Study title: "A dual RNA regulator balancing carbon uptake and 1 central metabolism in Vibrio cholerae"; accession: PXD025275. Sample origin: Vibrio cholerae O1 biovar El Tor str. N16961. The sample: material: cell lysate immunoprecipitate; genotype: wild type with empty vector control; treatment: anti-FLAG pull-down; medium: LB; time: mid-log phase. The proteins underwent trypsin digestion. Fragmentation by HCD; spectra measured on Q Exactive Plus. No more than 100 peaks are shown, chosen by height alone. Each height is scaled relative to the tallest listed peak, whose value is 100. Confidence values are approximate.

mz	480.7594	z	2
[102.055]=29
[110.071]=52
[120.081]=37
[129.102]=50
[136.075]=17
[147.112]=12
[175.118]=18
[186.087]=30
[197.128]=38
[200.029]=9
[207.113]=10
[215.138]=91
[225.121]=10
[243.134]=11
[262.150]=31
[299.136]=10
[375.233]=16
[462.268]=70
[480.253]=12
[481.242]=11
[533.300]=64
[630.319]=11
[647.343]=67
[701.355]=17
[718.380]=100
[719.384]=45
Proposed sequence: ELANASLSR
How sure: 99%
Modified residues: none; Chemical formula: C39H69N13O15; Calculated mass: 959.5036 Da; Mass error: +0.7 ppm; Backbone bonds with an ion: 7 of 8; From protein: Small ribosomal subunit protein uS3 (rpsC, Q9KNZ0); Location: 46-54; Organism: Vibrio cholerae; Measured neutral mass: 959.504 Da
Fragment annotation: 102.055 -> a1; 175.118 -> y1; 186.087 -> int. AN; 215.138 -> a2; 225.121 -> b2-18; 243.134 -> b2; 262.150 -> y2; 375.233 -> y3; 462.268 -> y4; 533.300 -> y5; 630.319 -> y6-17; 647.343 -> y6; 701.355 -> y7-17; 718.380 -> y7; 719.384 -> y7 isotope